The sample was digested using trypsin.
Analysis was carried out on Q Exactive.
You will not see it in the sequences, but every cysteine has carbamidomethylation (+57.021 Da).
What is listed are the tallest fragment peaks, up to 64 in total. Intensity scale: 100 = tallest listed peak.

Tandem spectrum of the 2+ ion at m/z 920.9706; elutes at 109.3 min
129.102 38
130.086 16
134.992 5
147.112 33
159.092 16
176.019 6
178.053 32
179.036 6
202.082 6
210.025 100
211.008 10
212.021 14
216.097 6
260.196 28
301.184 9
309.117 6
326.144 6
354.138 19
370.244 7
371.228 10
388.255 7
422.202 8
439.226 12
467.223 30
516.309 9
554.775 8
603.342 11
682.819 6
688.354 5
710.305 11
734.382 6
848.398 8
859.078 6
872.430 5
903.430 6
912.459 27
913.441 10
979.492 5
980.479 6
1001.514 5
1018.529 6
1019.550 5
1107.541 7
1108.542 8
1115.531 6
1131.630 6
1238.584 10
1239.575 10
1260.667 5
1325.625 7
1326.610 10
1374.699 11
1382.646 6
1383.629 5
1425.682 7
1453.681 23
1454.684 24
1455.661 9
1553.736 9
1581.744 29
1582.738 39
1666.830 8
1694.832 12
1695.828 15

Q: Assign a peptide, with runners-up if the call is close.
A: [Gln->pyro-Glu]-QGANINEIRQMSGAQIK (99%)

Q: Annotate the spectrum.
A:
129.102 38 y1-H2O
130.086 16 y1-NH3
134.992 5 ?
147.112 33 y1
159.092 16 ?
176.019 6 ?
178.053 32 ?
179.036 6 ?
202.082 6 ?
210.025 100 ?
211.008 10 ?
212.021 14 ?
216.097 6 internal-SGA
260.196 28 y2
301.184 9 ?
309.117 6 ?
326.144 6 a4
354.138 19 b4
370.244 7 y3-H2O
371.228 10 y3-NH3
388.255 7 y3
422.202 8 ?
439.226 12 a5
467.223 30 b5
516.309 9 y5
554.775 8 ?
603.342 11 y6
682.819 6 b13-H2O 2+
688.354 5 ?
710.305 11 b7
734.382 6 y7
848.398 8 ?
859.078 6 ?
872.430 5 ?
903.430 6 ?
912.459 27 prec-NH3 2+
913.441 10 ?
979.492 5 b9
980.479 6 ?
1001.514 5 y9-NH3
1018.529 6 y9
1019.550 5 ?
1107.541 7 b10
1108.542 8 b10 13C
1115.531 6 ?
1131.630 6 y10
1238.584 10 b11
1239.575 10 ?
1260.667 5 y11
1325.625 7 b12
1326.610 10 ?
1374.699 11 y12
1382.646 6 b13
1383.629 5 ?
1425.682 7 a14
1453.681 23 b14
1454.684 24 b14 13C
1455.661 9 ?
1553.736 9 a15
1581.744 29 b15
1582.738 39 b15 13C
1666.830 8 a16
1694.832 12 b16
1695.828 15 b16 13C

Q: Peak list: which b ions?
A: b4, b5, b7, b9, b10, b11, b12, b13, b14, b15 and b16.

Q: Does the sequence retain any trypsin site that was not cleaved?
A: 1; cleavage was missed after R9.

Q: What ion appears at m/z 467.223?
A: That peak, m/z 467.223, is b5: the first 5 residues (QGANI), charge 1+.